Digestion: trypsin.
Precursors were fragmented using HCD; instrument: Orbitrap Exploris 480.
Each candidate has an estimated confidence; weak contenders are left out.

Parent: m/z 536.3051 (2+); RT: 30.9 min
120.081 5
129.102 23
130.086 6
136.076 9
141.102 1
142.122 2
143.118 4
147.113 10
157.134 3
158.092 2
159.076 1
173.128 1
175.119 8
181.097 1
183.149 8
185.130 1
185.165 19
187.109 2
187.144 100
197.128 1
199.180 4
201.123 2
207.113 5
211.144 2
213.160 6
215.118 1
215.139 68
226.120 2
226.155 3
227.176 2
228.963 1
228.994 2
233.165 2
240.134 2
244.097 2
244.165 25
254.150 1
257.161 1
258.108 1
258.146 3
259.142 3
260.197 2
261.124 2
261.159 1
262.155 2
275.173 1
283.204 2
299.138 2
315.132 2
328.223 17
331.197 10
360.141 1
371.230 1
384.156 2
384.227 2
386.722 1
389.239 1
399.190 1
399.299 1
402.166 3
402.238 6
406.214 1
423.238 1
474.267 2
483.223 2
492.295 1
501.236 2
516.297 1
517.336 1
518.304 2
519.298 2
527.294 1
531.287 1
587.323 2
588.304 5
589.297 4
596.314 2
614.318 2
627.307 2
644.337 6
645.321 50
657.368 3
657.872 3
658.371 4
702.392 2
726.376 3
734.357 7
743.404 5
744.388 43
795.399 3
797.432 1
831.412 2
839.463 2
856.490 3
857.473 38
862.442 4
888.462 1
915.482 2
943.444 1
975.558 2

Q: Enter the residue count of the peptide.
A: Residue count: 11.

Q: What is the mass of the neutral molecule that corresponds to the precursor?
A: M = (m/z − 1.00728) × 2 = 1070.596 Da.

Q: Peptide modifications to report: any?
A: Yes, the following: deamidation on Q7.

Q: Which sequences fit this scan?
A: TLLVGGQ(+0.98)ASPK, probability 0.98

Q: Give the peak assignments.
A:
187.14,a2
215.14,b2
645.32,y7
744.39,y8
857.47,y9
244.17,y2
129.10,y1-H2O
185.17,internal LV-CO
328.22,b3
331.20,y3
147.11,y1
130.09,y1-NH3
402.24,y4
213.16,internal LV
588.30,y6
199.18,internal LL-CO
226.16,y2-H2O
726.38,y8-H2O
839.46,y9-H2O
627.31,y7-H2O
384.23,y4-H2O
227.18,internal LL
315.13,internal GGQ(+0.98)A
159.08,internal AS
197.13,b2-H2O
258.11,internal GQ(+0.98)A

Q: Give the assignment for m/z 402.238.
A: The ion y4 accounts for m/z 402.238: the last 4 residues (ASPK), charge 1+.

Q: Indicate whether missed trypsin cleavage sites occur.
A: None present.

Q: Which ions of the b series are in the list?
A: b2 and b3.

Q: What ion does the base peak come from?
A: Ion: a2. m/z: 187.144. Corresponds to the first 2 residues (TL), charge 1+, minus CO.